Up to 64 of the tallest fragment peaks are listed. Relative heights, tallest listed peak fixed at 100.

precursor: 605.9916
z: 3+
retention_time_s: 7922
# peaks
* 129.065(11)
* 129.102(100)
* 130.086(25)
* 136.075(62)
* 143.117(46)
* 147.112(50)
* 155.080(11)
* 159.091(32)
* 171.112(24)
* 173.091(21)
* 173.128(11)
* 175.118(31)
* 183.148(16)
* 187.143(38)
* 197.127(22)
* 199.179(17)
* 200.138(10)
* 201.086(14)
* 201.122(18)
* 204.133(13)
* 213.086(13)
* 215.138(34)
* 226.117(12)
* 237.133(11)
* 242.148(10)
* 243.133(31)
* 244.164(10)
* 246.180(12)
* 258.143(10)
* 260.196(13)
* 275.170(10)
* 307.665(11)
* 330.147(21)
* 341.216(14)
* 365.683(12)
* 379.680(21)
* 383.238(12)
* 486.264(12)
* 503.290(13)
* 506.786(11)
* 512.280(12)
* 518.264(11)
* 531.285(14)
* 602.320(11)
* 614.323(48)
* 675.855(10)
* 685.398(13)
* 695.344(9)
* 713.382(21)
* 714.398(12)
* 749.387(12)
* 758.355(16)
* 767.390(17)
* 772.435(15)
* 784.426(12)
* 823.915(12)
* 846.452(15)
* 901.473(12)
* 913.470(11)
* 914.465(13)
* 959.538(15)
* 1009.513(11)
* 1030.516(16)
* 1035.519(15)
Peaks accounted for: 129.10 y1-H2O+ | 147.11 y1+ | 130.09 y1-NH3+ | 379.68 b7++ | 330.15 b6++ | 758.36 b7+ | 846.45 y7+ | 959.54 y8+ | 260.20 y2+ | 714.40 y6-NH3+
Candidate sequences: {"HTHAPDVVLDTLEQLK": "fairly high"}
PTMs: none
Calculated monoisotopic mass: 1814.9527 Da
Matched intensity: 24%
Backbone bonds with an ion: 6 of 15
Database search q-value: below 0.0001
Source protein: SLIT-ROBO Rho GTPase-activating protein 2 (SRGAP2C, A0A671UXZ9)

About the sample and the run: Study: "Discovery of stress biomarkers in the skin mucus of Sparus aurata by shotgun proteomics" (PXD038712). The sample is from Sparus aurata. Conditions of this sample: material: skin mucus; treatment: hypoxia. Digestion of the proteins employed trypsin. Tandem mass spectra were obtained on Q Exactive.